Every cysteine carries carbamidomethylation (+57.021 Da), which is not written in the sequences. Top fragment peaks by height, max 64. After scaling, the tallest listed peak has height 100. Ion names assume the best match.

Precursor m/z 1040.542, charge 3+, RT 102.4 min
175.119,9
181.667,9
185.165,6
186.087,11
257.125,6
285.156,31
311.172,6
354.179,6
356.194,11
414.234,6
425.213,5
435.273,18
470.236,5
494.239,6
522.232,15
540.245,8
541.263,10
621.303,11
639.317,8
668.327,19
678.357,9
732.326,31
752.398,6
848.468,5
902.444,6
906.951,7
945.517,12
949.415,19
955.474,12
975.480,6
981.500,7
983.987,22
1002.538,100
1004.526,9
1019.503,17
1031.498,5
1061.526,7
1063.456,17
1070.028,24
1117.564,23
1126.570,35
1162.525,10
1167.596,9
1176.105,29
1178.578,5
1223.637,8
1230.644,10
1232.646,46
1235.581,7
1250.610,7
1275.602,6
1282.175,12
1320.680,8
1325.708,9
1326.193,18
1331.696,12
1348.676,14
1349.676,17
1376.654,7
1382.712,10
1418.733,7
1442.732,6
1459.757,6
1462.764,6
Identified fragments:
ion	m/z
y1	175.12
y3	435.27
y5	678.36
y7	848.47
y8	945.52
y9	1002.54
y10	1117.56
y11	1230.64
y12	1331.70
y13	1459.76
y16++	906.95
y17++	955.47
y18++	983.99
y19++	1019.50
y20++	1070.03
y21++	1126.57
y22++	1176.11
y23++	1232.65
y24++	1282.18
y25++	1325.71
y26++	1382.71
b3	285.16
b4	356.19
b5	470.24
y13-NH3	1442.73
y18-NH3++	975.48
y22-NH3++	1167.60
y23-H2O++	1223.64
b6-NH3	540.25
b8-NH3	752.40
int. GQ	186.09
int. GQA	257.13
int. NSVL	414.23
Sequence: VGQANSVLVITAGPHTDQTLDGPGLQDFIR 99%
PTMs: none
Chemical formula: C136H219N39O45
Share of listed intensity explained: 63%
Cleavages seen: 22 of 29
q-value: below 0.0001
Source protein: Uncharacterized protein Rv1836c (Rv1836c, P9WLQ9)
Residues: 592-621
Taxon: Mycobacterium tuberculosis
Measured neutral mass: 3118.604 Da
Residues whose order the peaks leave open: V1-Q3, H15-D17, G24-L25, Q26-D27, F28-I29
Probable second peptide in the scan: ASGDPLYTLVNPCDDALMK (2+, m/z 1040.49): b6 541.26, y8 949.42, y9 1063.46, y10 1162.53, y11 1275.60, y12 1376.65

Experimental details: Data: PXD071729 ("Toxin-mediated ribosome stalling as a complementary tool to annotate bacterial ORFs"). The sample derives from Mycobacterium tuberculosis H37Rv. Cleaved with trypsin. The mass spectrometer used for acquisition was Orbitrap Eclipse.